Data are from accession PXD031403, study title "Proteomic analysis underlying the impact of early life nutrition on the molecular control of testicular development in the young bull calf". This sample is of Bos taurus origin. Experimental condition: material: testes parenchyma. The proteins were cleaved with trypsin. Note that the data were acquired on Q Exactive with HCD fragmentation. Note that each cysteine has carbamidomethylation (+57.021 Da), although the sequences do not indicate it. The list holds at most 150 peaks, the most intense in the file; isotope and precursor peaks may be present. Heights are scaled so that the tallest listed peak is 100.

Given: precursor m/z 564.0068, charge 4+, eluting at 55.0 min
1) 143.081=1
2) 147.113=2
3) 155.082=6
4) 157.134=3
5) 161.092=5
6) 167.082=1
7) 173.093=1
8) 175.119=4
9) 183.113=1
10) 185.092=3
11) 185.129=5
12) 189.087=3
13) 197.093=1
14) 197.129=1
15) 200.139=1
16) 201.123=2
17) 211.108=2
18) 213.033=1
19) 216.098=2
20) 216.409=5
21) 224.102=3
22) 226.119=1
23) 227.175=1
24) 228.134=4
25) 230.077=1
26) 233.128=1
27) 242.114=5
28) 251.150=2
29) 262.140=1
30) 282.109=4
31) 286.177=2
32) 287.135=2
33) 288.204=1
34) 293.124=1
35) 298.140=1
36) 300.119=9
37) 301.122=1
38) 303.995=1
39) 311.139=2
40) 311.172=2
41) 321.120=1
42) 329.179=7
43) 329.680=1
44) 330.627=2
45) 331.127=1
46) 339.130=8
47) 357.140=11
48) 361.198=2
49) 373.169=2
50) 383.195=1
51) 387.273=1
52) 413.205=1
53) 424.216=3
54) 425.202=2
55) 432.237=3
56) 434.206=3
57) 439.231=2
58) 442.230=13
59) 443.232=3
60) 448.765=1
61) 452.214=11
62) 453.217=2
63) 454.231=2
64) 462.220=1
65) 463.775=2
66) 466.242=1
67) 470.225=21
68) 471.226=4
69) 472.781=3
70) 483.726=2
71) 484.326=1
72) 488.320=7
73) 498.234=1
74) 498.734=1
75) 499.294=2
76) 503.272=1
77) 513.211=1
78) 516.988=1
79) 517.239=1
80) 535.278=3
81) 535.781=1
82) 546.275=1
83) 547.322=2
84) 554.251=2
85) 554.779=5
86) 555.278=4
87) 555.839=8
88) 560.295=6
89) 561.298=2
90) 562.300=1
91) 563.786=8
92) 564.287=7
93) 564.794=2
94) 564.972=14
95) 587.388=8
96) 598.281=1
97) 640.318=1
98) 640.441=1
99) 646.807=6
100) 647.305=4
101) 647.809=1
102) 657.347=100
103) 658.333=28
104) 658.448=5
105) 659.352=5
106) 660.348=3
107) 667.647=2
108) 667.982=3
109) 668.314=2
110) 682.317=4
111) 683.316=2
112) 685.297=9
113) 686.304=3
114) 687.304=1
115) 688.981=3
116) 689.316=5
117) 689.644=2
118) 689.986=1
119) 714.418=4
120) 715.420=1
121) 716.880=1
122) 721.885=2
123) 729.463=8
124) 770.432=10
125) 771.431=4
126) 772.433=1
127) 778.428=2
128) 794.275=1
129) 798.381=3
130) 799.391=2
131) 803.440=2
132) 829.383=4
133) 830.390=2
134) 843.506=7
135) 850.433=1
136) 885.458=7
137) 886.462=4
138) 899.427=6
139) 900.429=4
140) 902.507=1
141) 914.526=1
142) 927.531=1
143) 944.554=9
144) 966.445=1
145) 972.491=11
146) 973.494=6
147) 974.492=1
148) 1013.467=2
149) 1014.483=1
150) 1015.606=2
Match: TSPYDHM[Oxidation]LPSAAHFSEYAGR, probability 90%
Modifications: oxidation on M7
Formula: C99H141N27O32S
Calculated monoisotopic mass: 2251.9957 Da
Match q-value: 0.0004
Protein: Sulfurtransferase (MPST, A0A3Q1M9D2)
Residues: 351-370
Neutral mass: 2251.998 Da
Order not shown by the fragments: T1-S2, P3-L8, S10-A12, S15-E16, Y17-G19
Identified fragments: y12²⁺ at 646.807 | y18³⁺+i at 689.316 | a2 at 161.092 | y12²⁺+i at 647.305 | y7 at 829.383 | y1 at 175.119 | y6 at 682.317 | y18³⁺ at 688.981 | b2 at 189.087 | y18³⁺+2i at 689.644 | y6+i at 683.316 | y8²⁺ at 483.726 | y7+i at 830.390 | y18⁴⁺+i at 517.239 | y11²⁺ at 598.281 | y18⁴⁺ at 516.988 | y12²⁺+2i at 647.809 | y4 at 466.242 | y8 at 966.445
Apparently also in the isolation window: GPSDLPGAAWR [z=2] - b2 at 155.082 | b3 at 242.114 | b4 at 357.140 | y2 at 361.198 | y3 at 432.237 | b5 at 470.225 | y4 at 503.272 | y5 at 560.295 | y6 at 657.347 | y7 at 770.432 | y8 at 885.458 | y9 at 972.491